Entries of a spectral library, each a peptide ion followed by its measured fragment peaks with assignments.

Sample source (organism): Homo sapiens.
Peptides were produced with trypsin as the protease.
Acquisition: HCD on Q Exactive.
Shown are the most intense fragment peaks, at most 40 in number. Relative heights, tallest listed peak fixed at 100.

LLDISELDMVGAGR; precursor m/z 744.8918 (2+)
101.0712  23 int GA-CO
110.0715  19
120.0809  35
129.0657  9 int GA
129.1024  34
130.0862  9
136.0757  36
143.1175  12
147.1123  17
159.0916  9
171.1126  18
173.1284  9 int IS-CO
175.1189  24 y1
183.1492  12
187.1438  18
197.1275  11
199.1803  80 a2
200.1030  10
201.1231  51 int IS
217.0810  11 int SE
227.1752  43 b2
229.1180  21 int LD
242.1485  14
244.1651  14
292.1284  20
342.2020  100 b3
358.2076  12
360.1978  29 y4
384.2072  10
405.2115  18
445.1926  9 int DISE
459.2729  11
590.3076  46 y6
705.3328  42 y7
818.4207  33 y8
942.4998  9
947.4600  29 y9
1034.4919  99 y10
1147.5793  28 y11
1262.6024  58 y12
Estimated probability: 99%

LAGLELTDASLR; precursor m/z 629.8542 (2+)
102.0552  22 Imm-E
110.0716  33
120.0809  100
129.1024  55
130.0866  17
136.0756  61
143.1178  31
147.1128  23
157.1333  44 a2
171.1126  25
173.1284  86
175.1189  48 y1
183.1491  16
185.0923  20
185.1284  41 b2
186.1227  17
197.1281  17
199.1802  42
201.1233  33
213.0864  34
215.1386  15
227.1756  31
233.1283  37
242.1496  71 b3
261.1230  40
289.0224  20
446.2705  37 y4
510.2680  21
561.3018  20 y5
565.3209  16
594.3453  34
662.3462  48 y6
775.4293  50 y7
792.4332  26
904.4746  69 y8
920.4940  51
1017.5027  16
1033.5800  35
1074.5770  45 y10
1187.6770  23
Estimated probability: 99%